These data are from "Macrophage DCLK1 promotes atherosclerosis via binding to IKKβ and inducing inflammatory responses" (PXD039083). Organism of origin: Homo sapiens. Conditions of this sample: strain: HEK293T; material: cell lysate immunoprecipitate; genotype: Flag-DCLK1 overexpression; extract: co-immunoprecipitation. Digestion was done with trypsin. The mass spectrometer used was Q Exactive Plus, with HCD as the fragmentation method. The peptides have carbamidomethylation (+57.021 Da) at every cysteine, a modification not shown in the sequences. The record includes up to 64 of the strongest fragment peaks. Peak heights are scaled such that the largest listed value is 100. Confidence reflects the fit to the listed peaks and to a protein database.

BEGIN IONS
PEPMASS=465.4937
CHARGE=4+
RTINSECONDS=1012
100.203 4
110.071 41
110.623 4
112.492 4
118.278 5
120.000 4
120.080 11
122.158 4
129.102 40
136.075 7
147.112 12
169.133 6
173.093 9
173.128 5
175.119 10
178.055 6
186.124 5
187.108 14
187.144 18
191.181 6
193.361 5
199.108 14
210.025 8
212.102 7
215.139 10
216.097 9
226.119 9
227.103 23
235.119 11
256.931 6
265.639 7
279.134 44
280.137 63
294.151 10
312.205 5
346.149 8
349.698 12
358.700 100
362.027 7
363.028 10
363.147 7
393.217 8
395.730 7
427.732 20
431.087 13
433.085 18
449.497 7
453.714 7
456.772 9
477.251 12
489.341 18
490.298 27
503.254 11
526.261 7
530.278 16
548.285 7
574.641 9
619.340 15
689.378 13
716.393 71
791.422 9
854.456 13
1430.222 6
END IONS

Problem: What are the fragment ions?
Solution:
H immonium 110.071
y1-H2O+ 129.102
y1+ 147.112
b2+ 235.119
y4++ 265.639
y2+ 294.151
b3-H2O+ 346.149
y3+ 393.217
y7-CH4SO++ 395.730
y7++ 427.732
b8++ 453.714
b4+ 477.251
b9++ 503.254
y9-NH3++ 526.261
y4+ 530.278
b5+ 548.285
y15+++ 574.641
y7+ 854.456

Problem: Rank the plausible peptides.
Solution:
#1 HPELADKN(+0.98)VPNLHVM(+15.99)K: 0.95

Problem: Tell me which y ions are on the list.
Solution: y1, y2, y3, y4, y7 and y15.

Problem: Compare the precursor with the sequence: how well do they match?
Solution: Expected m/z 465.4925; deviation +2.7 ppm.

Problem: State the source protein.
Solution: Putative ribosomal protein eS10-like (RPS10P5, Q9NQ39), residues 32 to 47 (shared; other genes: 1).